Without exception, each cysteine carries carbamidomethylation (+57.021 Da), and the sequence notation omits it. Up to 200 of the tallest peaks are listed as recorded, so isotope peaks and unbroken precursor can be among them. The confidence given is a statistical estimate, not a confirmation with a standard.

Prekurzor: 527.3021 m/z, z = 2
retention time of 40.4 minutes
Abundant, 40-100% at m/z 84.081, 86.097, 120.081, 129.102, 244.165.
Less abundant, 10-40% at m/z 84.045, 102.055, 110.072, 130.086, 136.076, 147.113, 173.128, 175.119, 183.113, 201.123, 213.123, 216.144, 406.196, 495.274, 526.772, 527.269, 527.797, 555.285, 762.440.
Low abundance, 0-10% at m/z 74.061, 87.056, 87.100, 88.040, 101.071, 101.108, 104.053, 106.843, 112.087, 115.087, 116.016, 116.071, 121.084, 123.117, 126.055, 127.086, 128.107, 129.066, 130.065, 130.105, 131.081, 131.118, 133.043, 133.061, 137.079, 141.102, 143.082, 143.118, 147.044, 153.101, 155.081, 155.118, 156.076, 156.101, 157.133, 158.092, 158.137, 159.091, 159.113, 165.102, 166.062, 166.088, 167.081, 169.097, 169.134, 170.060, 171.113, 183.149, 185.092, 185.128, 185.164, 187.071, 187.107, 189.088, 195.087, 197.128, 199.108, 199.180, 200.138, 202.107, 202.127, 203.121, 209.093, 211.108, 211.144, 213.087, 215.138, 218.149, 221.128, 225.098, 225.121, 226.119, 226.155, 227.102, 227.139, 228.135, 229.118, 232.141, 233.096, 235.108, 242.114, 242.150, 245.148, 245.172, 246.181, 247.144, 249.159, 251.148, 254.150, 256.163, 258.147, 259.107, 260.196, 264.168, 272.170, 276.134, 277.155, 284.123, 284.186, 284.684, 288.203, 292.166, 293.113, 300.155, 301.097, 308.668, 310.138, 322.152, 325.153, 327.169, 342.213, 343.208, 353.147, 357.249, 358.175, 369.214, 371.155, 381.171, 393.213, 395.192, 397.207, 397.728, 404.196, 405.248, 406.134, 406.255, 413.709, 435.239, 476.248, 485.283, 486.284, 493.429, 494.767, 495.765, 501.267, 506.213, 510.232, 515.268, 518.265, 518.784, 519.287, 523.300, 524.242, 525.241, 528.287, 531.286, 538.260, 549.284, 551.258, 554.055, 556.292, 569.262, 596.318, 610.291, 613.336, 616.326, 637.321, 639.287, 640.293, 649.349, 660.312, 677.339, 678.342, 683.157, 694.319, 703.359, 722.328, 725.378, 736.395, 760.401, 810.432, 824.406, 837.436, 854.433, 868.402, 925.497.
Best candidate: KYIYELPK (99%)
Modified residues: none | Calculated monoisotopic mass: 1052.5906 Da | Matched intensity: 36% | Bonds covered: 6 of 7 | Protein: UDP-glucuronosyltransferase (Ugt2b34, Q8K154) | Position in protein: 98-105 | Species: Mus musculus | Neutral mass: 1052.590 Da | Residues whose order the peaks leave open: Y4-E5
Peak labels: 84.045 imm E-H2O, 84.081 imm K-NH3, 86.097 imm L/I, 87.100 imm L/I isotope, 101.108 a1, 102.055 imm E, 129.102 y1-H2O, 130.086 y1-NH3, 130.105 y1-H2O isotope, 136.076 imm Y, 137.079 imm Y isotope, 147.113 y1, 226.155 y2-H2O, 227.139 y2-NH3, 244.165 y2, 245.172 y2 isotope, 264.168 a2, 292.166 b2, 357.249 y3, 397.207 b6-NH3++, 405.248 b3, 406.196 internal IYE, 518.784 precursor-NH3++, 569.262 internal YIYE, 649.349 y5, 762.440 y6, 810.432 b6, 925.497 y7

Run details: Biological source: Mus musculus. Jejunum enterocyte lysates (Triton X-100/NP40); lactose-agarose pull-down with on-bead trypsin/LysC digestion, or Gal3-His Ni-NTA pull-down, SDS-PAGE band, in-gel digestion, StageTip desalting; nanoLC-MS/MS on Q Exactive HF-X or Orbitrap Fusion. Sample details: strain: C57BL/6; material: jejunum enterocytes. Protease used: trypsin. Peptides were fragmented with HCD.